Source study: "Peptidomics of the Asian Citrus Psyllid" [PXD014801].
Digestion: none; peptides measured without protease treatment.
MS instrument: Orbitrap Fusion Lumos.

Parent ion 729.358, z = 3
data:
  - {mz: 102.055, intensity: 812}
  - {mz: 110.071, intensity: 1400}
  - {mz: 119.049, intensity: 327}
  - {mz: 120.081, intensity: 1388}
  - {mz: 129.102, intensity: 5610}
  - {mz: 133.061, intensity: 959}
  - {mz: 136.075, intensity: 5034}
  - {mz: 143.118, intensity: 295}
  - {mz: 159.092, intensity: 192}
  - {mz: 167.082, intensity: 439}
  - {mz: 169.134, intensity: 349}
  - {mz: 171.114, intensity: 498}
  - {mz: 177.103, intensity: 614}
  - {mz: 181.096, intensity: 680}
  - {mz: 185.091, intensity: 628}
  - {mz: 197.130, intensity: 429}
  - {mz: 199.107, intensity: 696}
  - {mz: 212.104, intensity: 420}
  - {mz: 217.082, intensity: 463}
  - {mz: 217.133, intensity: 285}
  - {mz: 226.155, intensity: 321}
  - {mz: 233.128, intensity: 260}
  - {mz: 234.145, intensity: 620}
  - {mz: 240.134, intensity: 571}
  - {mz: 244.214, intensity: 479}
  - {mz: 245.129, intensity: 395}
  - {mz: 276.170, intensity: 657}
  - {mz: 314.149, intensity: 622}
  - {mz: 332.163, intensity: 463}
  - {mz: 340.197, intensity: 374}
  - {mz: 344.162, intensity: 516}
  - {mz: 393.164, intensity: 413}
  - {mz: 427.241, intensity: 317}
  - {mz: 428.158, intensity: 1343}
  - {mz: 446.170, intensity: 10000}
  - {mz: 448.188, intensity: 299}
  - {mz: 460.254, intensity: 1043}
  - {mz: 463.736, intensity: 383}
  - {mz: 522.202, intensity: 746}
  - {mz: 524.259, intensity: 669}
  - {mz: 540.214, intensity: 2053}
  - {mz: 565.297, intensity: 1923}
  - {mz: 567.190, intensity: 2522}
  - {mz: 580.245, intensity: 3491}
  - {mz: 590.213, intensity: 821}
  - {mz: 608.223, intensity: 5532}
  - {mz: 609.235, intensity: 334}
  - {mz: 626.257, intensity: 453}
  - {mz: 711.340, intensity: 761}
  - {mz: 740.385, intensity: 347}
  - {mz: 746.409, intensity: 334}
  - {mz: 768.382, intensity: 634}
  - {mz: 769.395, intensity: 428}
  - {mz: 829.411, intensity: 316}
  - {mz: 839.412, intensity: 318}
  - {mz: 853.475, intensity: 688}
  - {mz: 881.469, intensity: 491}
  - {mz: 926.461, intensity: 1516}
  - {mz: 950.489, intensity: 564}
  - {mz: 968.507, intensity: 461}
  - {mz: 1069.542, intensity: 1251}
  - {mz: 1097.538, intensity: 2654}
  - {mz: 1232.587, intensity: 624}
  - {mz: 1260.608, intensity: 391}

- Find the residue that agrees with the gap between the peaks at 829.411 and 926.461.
  The interval measures 97.050 and matches proline (P), residue mass 97.053.

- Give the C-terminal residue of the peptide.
  That is serine (S).

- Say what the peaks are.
  - 102.055: Imm-E
- 120.081: Imm-F
- 136.075: Imm-Y
- 177.103: a2
- 234.145: y2
- 314.149: internal PSF-H2O
- 332.163: internal PSF
- 460.254: internal PSFK
- 463.736: y8²⁺
- 524.259: b4
- 565.297: y5
- 711.340: y6-NH3
- 740.385: a6
- 768.382: b6
- 829.411: y7
- 853.475: a7
- 881.469: b7
- 926.461: y8
- 950.489: b8-H2O
- 968.507: b8
- 1069.542: a9
- 1097.538: b9
- 1260.608: b10

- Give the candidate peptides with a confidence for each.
  - GFYRPFISEYPTYPSFKS (secure, 99%)

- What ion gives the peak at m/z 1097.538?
  m/z: 1097.538 | Ion: b9 | Description: the first 9 residues (GFYRPFISE), charge 1+

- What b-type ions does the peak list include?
  b4, b6, b7, b8, b9 and b10.

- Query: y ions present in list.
  y2, y5, y7 and y8.

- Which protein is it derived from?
  Uncharacterized protein LOC103524647 isoform X1 (LOC103524647, A0A1S3DUM4), residues 70 to 87.